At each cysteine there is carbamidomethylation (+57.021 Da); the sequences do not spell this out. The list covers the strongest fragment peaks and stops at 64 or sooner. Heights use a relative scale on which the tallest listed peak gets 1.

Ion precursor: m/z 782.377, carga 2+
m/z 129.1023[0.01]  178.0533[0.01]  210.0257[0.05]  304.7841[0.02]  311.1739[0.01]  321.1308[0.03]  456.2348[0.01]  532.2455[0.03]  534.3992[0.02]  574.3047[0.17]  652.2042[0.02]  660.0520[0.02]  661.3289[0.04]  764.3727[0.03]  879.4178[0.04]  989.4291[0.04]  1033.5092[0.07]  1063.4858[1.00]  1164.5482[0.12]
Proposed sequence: SALGATPSW[+31.9898]SPGCIK
Reliability: 0.40
Also possible: none in contention
Precursor neutral mass: 1562.739 Da
Ions assigned: 1063.4858 (y9), 574.3047 (y5), 1164.5482 (y10), 661.3289 (y6), 879.4178 (y7), 532.2455 (y9++), 311.1739 (b4-H2O), 129.1023 (y1-H2O)

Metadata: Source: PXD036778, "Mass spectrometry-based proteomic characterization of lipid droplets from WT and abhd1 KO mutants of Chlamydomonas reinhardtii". Source organism: Chlamydomonas reinhardtii. Sample details: material: isolated lipid droplets; treatment: nitrogen starvation; genotype: abhd1-2 knockout. Proteins were cut into peptides with trypsin. Measured on Q Exactive HF.